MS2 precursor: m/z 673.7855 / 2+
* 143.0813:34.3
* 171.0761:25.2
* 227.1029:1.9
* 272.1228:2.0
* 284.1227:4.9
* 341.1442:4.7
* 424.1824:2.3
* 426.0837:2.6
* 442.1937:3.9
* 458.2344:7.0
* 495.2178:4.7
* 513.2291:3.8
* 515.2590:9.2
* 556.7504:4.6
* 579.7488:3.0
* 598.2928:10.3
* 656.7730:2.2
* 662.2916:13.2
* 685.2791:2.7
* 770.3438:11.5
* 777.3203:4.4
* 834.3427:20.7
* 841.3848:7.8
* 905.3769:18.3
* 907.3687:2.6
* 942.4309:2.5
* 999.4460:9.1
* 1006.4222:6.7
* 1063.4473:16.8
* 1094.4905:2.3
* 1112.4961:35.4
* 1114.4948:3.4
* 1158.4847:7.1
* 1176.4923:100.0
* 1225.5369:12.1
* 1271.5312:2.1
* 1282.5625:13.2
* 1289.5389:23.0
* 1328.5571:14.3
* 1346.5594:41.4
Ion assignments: 143.08 is a2 | 171.08 is b2 | 227.10 is internal P[Oxidation]P[Oxidation] | 272.12 is internal P[Oxidation]GT | 284.12 is b3 | 341.14 is b4 | 424.18 is b5-H2O | 442.19 is b5 | 458.23 is y4 | 495.22 is b6-H2O | 513.23 is b6 | 515.26 is y5 | 579.75 is y12-H2O(2+) | 598.29 is y6-CH4SO | 662.29 is y6 | 685.28 is b8 | 770.34 is y8-CH4SO | 777.32 is y7 | 834.34 is y8 | 905.38 is y9 | 942.43 is y10-CH4SO | 999.45 is y11-CH4SO | 1006.42 is y10 | 1063.45 is y11 | 1112.50 is y12-CH4SO | 1158.48 is y12-H2O | 1176.49 is y12 | 1225.54 is y13-CH4SO | 1271.53 is y13-H2O | 1289.54 is y13 | 1346.56 is parent
Suggested sequence: GP[Oxidation]P[Oxidation]GTAGDM[Oxidation]GP[Oxidation]P[Oxidation]GR
Estimated confidence: 75%
Alternative assignments: something else [25%]
Precursor neutral mass: 1345.556 Da

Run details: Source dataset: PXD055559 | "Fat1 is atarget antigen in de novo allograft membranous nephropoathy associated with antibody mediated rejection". The sample is from Homo sapiens. Conditions of this sample: material: kidney allograft glomeruli (laser-microdissected, FFPE). Proteins were proteolysed with trypsin. The spectra were recorded on Q Exactive.